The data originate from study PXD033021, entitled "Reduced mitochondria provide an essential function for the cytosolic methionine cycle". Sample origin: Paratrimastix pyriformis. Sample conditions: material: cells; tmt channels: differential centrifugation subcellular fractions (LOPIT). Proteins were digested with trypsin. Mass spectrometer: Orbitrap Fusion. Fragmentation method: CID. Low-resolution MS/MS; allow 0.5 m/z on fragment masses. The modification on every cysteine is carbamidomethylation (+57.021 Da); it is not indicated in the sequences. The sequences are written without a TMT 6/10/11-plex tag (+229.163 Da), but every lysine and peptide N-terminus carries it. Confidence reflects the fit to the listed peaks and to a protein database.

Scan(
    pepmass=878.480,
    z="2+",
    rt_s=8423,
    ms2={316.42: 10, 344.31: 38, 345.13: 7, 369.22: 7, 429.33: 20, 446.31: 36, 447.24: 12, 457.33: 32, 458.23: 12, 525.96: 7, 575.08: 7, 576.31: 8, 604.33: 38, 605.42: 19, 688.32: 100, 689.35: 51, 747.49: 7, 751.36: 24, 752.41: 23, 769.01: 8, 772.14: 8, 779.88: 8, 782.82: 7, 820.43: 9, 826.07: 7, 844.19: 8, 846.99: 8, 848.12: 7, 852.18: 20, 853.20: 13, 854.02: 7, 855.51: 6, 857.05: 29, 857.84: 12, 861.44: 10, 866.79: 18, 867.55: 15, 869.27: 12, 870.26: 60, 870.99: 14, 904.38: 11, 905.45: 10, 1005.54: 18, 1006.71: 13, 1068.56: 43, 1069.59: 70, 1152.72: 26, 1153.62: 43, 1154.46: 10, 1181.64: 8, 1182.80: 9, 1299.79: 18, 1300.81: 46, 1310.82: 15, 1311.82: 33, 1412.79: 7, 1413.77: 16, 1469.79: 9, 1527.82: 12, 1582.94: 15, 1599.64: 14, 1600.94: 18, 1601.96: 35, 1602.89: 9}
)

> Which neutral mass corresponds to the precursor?
A neutral mass of 1754.945 Da follows from (m/z − 1.00728) × 2.

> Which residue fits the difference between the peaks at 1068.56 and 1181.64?
They sit 113.08 apart, and that matches leucine or isoleucine (L/I) (residue mass 113.08).

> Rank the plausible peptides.
1. NLFFTTDLESAIR	high, 99%

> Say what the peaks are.
316.42: a1; 344.31: b1; 429.33: a2; 446.31: y4; 447.24: y4 iso1; 457.33: b2; 458.23: b2 iso1; 576.31: a3; 604.33: b3; 605.42: b3 iso1; 688.32: y6; 689.35: y6 iso1; 751.36: b4; 869.27: prec-H2O²⁺; 904.38: y8; 1005.54: y9; 1006.71: y9 iso1; 1068.56: b7; 1152.72: y10; 1181.64: b8; 1299.79: y11; 1310.82: b9; 1412.79: y12